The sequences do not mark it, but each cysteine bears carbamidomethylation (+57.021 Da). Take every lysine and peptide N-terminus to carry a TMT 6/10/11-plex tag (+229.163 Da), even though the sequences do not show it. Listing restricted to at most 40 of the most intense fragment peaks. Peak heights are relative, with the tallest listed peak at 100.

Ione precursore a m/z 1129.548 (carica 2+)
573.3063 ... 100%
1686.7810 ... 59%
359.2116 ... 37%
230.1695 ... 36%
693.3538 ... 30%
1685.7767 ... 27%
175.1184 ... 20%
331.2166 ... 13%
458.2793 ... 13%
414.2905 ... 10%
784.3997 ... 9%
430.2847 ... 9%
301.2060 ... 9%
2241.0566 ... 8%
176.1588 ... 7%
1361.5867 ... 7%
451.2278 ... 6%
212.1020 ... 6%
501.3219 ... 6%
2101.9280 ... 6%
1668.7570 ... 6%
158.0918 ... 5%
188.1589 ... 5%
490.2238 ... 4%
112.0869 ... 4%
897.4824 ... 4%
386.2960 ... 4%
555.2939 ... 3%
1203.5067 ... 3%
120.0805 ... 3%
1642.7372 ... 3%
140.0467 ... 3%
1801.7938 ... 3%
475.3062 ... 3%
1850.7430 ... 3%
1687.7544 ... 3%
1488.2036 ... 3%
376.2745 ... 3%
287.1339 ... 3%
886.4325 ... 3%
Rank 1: EVDPNIGTTYMDLEFER (high, 99%)
Chemical formula: C96[13C]4H153N22[15N]O34S
Calculated monoisotopic mass: 2257.0776 Da
Matched intensity: 70%
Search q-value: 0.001
Taxon: Nematostella vectensis
Residues the ladder does not order: P4-N5, G7-D12, L13-E14, F15-E16
Peak identities:
immonium R-NH3	112.09
immonium F	120.08
y1-NH3	158.09
y1	175.12
int PN	212.10
tag ion	230.17
y2-NH3	287.13
a1	331.22
b1	359.21
a2	430.28
y3	451.23
b2	458.28
b3-H2O	555.29
b3	573.31
y5	693.35
b5	784.40
b6	897.48
y11	1361.59
y14-NH3	1668.76
y14	1685.78

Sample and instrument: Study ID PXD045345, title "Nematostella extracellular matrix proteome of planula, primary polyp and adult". Organism(s): Nematostella vectensis. The sample: material: decellularized mesoglea (extracellular matrix). Enzyme used for proteolysis: trypsin. The instrument in this experiment was Q Exactive.